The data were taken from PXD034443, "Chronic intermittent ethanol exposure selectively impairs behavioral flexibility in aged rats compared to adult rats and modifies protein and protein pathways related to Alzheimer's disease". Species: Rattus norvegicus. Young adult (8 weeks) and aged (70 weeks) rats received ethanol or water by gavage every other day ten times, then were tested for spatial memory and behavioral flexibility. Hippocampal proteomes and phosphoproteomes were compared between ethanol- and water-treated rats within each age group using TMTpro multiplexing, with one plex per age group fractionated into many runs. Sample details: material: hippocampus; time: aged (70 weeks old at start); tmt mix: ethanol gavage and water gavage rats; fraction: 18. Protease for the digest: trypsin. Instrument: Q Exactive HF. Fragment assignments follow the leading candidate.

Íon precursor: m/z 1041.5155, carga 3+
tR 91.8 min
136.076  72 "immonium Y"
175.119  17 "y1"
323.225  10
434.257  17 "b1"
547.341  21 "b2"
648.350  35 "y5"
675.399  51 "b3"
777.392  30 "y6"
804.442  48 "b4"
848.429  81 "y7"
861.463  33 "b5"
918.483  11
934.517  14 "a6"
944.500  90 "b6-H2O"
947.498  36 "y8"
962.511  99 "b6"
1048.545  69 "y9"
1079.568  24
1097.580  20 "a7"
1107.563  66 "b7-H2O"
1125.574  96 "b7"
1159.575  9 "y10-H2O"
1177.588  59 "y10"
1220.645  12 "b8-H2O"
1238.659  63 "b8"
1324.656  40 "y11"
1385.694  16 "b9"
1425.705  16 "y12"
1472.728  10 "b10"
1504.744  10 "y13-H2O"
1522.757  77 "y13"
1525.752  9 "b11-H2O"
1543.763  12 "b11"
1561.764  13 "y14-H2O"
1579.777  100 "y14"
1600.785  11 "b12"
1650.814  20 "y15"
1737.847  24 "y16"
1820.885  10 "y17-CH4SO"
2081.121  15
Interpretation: [TMTpro]-ELQEGTYIM[Oxidation]SAGPTFETVAESC[Carbamidomethyl]LLR 99%
PTMs: a TMTpro tag on the N-terminus, oxidation on M9 and carbamidomethylation on C22
Explained intensity: 96%
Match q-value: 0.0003
From protein: Purine nucleoside phosphorylase (Pnp, P85973)
Location: 186-210
Organism: Rattus norvegicus
Order not shown by the fragments: S21-L24